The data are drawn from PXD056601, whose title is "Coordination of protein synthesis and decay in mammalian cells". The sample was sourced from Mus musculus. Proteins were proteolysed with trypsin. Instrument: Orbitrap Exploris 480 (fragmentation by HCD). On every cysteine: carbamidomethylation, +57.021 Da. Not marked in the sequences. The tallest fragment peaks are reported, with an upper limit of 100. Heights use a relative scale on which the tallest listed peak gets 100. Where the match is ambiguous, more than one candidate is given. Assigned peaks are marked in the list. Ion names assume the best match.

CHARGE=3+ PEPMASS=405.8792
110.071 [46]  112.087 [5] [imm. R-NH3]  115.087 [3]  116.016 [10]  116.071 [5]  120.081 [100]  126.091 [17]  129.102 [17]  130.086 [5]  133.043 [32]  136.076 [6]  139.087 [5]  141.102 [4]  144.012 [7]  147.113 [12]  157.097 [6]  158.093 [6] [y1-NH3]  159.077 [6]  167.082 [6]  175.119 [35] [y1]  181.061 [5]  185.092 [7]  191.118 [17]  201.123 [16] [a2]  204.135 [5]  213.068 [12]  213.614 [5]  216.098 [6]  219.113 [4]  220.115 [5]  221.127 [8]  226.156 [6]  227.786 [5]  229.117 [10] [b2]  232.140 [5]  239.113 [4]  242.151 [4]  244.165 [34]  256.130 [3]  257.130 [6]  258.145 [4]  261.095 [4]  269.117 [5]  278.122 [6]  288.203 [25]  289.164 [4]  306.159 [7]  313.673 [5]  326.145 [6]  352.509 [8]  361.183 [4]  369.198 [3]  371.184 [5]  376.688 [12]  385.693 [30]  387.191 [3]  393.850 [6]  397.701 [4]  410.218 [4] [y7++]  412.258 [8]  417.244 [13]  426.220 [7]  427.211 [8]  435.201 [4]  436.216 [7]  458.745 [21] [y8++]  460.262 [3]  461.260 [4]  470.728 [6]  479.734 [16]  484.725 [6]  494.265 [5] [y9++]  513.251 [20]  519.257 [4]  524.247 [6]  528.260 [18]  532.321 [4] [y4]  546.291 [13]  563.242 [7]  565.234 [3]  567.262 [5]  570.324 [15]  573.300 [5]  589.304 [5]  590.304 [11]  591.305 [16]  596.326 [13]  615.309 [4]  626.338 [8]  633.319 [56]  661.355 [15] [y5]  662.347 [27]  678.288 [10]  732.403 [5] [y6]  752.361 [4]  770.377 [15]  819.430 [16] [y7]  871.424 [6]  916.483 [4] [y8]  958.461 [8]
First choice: VEAPSAETQKR
Certainty: high, 90%
Modified residues: none; Formula: C50H86N16O19; Calculated mass: 1214.6255 Da; Precursor error: -8.0 ppm; Bond coverage: 7 of 10; From protein: Proliferation marker protein Ki-67 (Mki67, E9PVX6); Order not fixed by the main ion series: V1-E2, T8-K10
Apparently also in the isolation window: CPSTHSEELR, charge 3, m/z 405.85; its peaks: y2 288.203, y3 417.244, y4 546.291, y5 633.319, y6 770.377, y7 871.424, y8 958.461